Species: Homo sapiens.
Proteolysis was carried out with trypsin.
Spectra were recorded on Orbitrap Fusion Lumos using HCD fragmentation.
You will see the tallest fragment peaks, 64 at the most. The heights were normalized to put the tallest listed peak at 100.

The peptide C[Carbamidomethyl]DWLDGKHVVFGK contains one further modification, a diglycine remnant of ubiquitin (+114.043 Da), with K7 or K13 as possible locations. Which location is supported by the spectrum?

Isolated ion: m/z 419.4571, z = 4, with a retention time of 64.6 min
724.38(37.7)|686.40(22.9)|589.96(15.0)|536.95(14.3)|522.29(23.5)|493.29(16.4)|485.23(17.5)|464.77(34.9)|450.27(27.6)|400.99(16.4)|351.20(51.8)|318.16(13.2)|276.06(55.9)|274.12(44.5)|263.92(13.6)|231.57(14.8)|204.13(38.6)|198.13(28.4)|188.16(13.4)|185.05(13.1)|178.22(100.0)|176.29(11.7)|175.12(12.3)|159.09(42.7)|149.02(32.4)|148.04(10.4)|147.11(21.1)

What is seen for y2 at 204.13, y3 at 351.20 and y4 at 450.27 fits K7 and does not fit K13. Position of the modification: K7. Written out: C[Carbamidomethyl]DWLDGK[GG]HVVFGK.

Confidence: confident, 99%
Fragment assignments: 147.11 y1, 159.09 immonium W, 204.13 y2, 276.06 b2, 351.20 y3, 450.27 y4, 464.77 y7²⁺, 493.29 y8²⁺, 686.40 y6